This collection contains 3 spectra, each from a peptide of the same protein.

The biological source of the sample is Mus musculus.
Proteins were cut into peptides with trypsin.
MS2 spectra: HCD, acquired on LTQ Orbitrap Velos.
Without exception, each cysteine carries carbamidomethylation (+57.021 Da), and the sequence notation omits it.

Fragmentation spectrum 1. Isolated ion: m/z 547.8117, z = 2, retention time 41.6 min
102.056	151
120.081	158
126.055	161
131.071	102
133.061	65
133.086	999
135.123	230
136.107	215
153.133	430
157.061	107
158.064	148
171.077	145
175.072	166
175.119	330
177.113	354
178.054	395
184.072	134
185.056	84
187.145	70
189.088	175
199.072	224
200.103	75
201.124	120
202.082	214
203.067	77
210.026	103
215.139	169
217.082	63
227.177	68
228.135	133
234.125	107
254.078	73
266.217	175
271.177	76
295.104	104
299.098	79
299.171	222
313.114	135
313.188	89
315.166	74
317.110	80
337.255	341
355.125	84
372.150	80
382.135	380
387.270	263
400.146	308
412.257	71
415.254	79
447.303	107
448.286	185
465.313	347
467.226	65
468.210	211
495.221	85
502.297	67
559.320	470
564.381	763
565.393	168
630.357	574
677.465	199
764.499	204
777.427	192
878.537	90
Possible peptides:
- ESNSLVQALK(+6) | 0.99
Assigned peaks:
m/z 102.056: a1+
m/z 135.123: y1-H2O+
m/z 136.107: y1-NH3+
m/z 153.133: y1+
m/z 189.088: a2+
m/z 199.072: b2-H2O+
m/z 217.082: b2+
m/z 266.217: y2+
m/z 299.171: VQA internal
m/z 313.114: b3-H2O+
m/z 313.188: QAL internal
m/z 315.166: NSL internal
m/z 337.255: y3+
m/z 400.146: b4-H2O+
m/z 412.257: LVQA internal
m/z 447.303: y4-H2O+
m/z 448.286: y4-NH3+
m/z 465.313: y4+
m/z 564.381: y5+
m/z 677.465: y6+
m/z 764.499: y7+
m/z 878.537: y8+

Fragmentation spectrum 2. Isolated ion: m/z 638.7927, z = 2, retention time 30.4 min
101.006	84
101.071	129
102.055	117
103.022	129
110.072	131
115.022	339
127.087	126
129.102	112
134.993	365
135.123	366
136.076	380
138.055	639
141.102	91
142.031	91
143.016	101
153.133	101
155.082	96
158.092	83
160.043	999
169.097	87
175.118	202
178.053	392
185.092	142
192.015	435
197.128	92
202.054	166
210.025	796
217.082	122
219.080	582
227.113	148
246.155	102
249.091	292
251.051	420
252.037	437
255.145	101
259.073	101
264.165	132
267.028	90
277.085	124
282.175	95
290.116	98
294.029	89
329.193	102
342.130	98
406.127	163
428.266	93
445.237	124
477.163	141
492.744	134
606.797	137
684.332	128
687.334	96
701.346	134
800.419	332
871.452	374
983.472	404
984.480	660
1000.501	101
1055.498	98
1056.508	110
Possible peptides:
- M(ox)EEAVQQYEK(+6) | 0.99
Assigned peaks:
m/z 101.071: Imm-Q
m/z 102.055: Imm-E
m/z 135.123: y1-H2O+
m/z 136.076: Imm-Y
m/z 153.133: y1+
m/z 249.091: a2+
m/z 259.073: b2-H2O+
m/z 264.165: y2-H2O+
m/z 277.085: b2+
m/z 282.175: y2+
m/z 342.130: b3-CH4SO+
m/z 406.127: b3+
m/z 445.237: y3+
m/z 477.163: b4+
m/z 606.797: parent-CH4SO++
m/z 684.332: y5-NH3+
m/z 701.346: y5+
m/z 800.419: y6+
m/z 871.452: y7+
m/z 983.472: y8-NH3+
m/z 1000.501: y8+

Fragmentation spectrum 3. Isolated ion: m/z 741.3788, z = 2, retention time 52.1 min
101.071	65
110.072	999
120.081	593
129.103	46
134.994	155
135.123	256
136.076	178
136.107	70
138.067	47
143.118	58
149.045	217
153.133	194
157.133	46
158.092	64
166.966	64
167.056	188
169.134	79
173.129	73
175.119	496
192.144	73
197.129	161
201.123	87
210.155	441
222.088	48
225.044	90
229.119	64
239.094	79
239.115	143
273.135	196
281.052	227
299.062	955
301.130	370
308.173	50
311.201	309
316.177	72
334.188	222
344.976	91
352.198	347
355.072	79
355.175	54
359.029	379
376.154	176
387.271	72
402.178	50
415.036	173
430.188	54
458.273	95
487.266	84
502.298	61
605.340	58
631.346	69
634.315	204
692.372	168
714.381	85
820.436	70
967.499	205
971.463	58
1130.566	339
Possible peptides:
- LTHYFQSFFTGK(+6) | 0.99
Assigned peaks:
m/z 101.071: Imm-Q
m/z 110.072: Imm-H
m/z 120.081: Imm-F
m/z 135.123: y1-H2O+
m/z 136.076: Imm-Y
m/z 136.107: y1-NH3+
m/z 153.133: y1+
m/z 192.144: y2-H2O+
m/z 197.129: b2-H2O+
m/z 210.155: y2+
m/z 239.115: TH internal
m/z 273.135: HY-CO internal
m/z 301.130: HY internal
m/z 311.201: y3+
m/z 334.188: b3-H2O+
m/z 352.198: b3+
m/z 402.178: THY internal
m/z 458.273: y4+
m/z 605.340: y5+
m/z 634.315: y10++
m/z 692.372: y6+
m/z 820.436: y7+
m/z 967.499: y8+
m/z 1130.566: y9+

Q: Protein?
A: Kinesin-like protein KIF20B (Kif20b, Q80WE4).